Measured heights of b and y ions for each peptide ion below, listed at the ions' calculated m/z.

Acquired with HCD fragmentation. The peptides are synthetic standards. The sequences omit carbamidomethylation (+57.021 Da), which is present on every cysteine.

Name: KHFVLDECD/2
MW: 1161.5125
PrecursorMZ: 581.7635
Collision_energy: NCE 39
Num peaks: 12
134.045 350 y1
266.161 569 b2
294.075 999 y2
313.195 10 b5(2+)
370.708 130 b6(2+)
413.230 280 b3
423.118 20 y3
435.229 20 b7(2+)
512.298 220 b4
625.382 130 b5
740.409 130 b6
869.452 80 b7

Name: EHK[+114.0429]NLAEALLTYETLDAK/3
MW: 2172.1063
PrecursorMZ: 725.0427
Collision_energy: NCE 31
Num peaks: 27
147.113 130 y1
218.150 150 y2
267.109 60 b2
333.177 170 y3
404.209 60 b6(2+)
446.261 90 y4
468.730 150 b7(2+)
504.249 420 b8(2+)
509.247 40 b3
547.309 300 y5
560.791 330 b9(2+)
617.333 80 b10(2+)
623.290 80 b4
667.857 80 b11(2+)
676.351 350 y6
736.374 100 b5
807.411 150 b6
839.415 509 y7
864.434 80 b14(2+)
936.453 90 b7
940.462 999 y8
1007.490 290 b8
1053.546 490 y9
1120.575 210 b9
1166.630 140 y10
1237.667 50 y11
1366.710 40 y12

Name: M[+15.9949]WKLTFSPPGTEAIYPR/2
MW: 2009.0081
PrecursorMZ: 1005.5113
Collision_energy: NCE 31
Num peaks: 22
175.119 30 y1
272.172 70 y2
334.122 220 b2
435.235 70 y3
462.217 100 b3
548.319 20 y4
550.790 30 y10(2+)
575.301 220 b4
619.356 70 y5
676.349 110 b5
748.399 20 y6
823.417 60 b6
838.954 90 y15(2+)
849.446 20 y7
906.468 30 y8
910.449 110 b7
1003.521 130 y9
1100.573 999 y10
1187.605 470 y11
1334.674 290 y12
1435.722 380 y13
1548.806 160 y14

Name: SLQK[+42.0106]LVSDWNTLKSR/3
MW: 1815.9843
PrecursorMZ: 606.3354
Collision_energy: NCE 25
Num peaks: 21
201.123 180 b2
262.151 20 y2
302.692 10 y5(2+)
329.182 110 b3
390.246 40 y3
452.754 100 y7(2+)
499.287 180 b4
503.330 20 y4
510.267 70 y8(2+)
553.783 549 y9(2+)
603.317 789 y10(2+)
604.378 20 y5
612.372 110 b5
659.859 899 y11(2+)
711.440 50 b6
718.421 40 y6
744.912 999 y12(2+)
808.941 829 y13(2+)
904.500 40 y7
1106.559 60 y9
1205.627 40 y10

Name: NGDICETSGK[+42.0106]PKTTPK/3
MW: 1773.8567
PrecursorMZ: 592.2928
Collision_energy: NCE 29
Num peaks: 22
147.113 50 y1
172.072 260 b2
244.166 180 y2
287.099 310 b3
336.208 20 y6(2+)
345.213 20 y3
400.183 50 b4
421.261 10 y7(2+)
449.771 40 y8(2+)
493.287 130 y9(2+)
543.811 250 y10(2+)
608.333 320 y11(2+)
671.409 280 y6
688.348 999 y12(2+)
744.890 350 y13(2+)
802.403 160 y14(2+)
830.914 140 y15(2+)
841.514 20 y7
898.536 80 y8
985.568 130 y9
1086.615 140 y10
1215.658 50 y11

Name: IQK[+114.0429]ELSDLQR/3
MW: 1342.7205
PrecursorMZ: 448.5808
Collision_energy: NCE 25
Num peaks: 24
175.119 90 y1
208.634 30 y3(2+)
242.150 230 b2
242.648 20 b3(2+)
266.148 30 y4(2+)
303.178 230 y2
307.169 80 b4(2+)
309.664 70 y5(2+)
363.711 70 b5(2+)
366.206 30 y6(2+)
407.227 40 b6(2+)
416.262 400 y3
464.740 40 b7(2+)
484.288 40 b3
531.289 599 y4
551.796 420 y8(2+)
613.330 160 b4
615.826 190 y9(2+)
618.321 999 y5
726.414 60 b5
731.405 220 y6
813.446 10 b6
860.447 100 y7
928.473 40 b7

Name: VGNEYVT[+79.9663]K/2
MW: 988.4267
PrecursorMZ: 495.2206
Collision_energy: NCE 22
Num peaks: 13
147.113 50 y1
157.097 400 b2
271.140 140 b3
328.127 130 y2
400.183 160 b4
417.176 210 y6(2+)
427.195 100 y3
563.246 80 b5
590.259 370 y4
662.314 160 b6
719.301 120 y5
833.344 529 y6
890.366 999 y7

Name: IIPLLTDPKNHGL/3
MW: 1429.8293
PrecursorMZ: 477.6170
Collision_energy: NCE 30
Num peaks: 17
189.123 40 y2
227.175 240 b2
324.228 190 b3
326.182 70 y3
333.190 999 y6(2+)
390.704 20 y7(2+)
440.225 60 y4
441.227 70 y8(2+)
497.769 170 y9(2+)
554.311 100 y10(2+)
568.320 50 y5
602.838 509 y11(2+)
665.373 370 y6
780.400 60 y7
881.448 120 y8
994.532 130 y9
1107.616 30 y10

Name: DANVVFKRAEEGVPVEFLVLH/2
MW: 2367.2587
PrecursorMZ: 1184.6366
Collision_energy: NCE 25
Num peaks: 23
156.077 250 y1
269.161 330 y2
301.114 40 b3
368.229 180 y3
400.183 90 b4
481.313 80 y4
499.251 70 b5
628.382 90 y5
757.424 60 y6
806.428 30 b15(2+)
870.949 60 b16(2+)
930.516 60 b8
935.515 60 y16(2+)
944.484 140 b17(2+)
953.545 390 y8
1001.026 340 b18(2+)
1050.560 749 b19(2+)
1107.102 999 b20(2+)
1109.635 70 y10
1127.123 250 y20(2+)
1130.595 50 b10
1259.638 80 b11
1415.728 160 b13

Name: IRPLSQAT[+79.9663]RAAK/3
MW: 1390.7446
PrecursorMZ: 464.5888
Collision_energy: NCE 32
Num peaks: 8
147.113 999 y1
223.148 80 y4(2+)
270.192 380 b2
284.184 190 b5(2+)
456.719 90 y8(2+)
480.329 500 b4
567.361 460 b5
695.420 210 b6